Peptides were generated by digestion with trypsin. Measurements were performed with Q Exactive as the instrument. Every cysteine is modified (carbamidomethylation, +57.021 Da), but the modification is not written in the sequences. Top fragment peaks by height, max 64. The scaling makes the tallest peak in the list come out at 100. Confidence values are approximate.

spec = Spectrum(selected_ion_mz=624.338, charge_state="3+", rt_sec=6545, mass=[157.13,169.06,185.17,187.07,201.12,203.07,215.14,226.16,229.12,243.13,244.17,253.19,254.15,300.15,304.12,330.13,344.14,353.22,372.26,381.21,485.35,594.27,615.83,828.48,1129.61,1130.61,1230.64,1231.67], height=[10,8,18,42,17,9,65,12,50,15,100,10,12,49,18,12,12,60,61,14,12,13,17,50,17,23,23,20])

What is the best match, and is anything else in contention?
- EGLVELTDSVDDIIKPK (confidence 99%)

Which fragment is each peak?
ion	m/z
y2+	244.17
y3+	372.26
y4+	485.35
y7+	828.48
y10+	1129.61
y11++	615.83
b2+	187.07
b3+	300.15
y2-H2O+	226.16
b2-H2O+	169.06
b4-H2O+	381.21
internal VE-CO	201.12
internal DS	203.07
internal LT	215.14
internal VE	229.12
internal EL	243.13
internal TDS	304.12
internal VDD	330.13
internal DDI	344.14
y10+ M+1	1130.61

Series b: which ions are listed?
b2 and b3.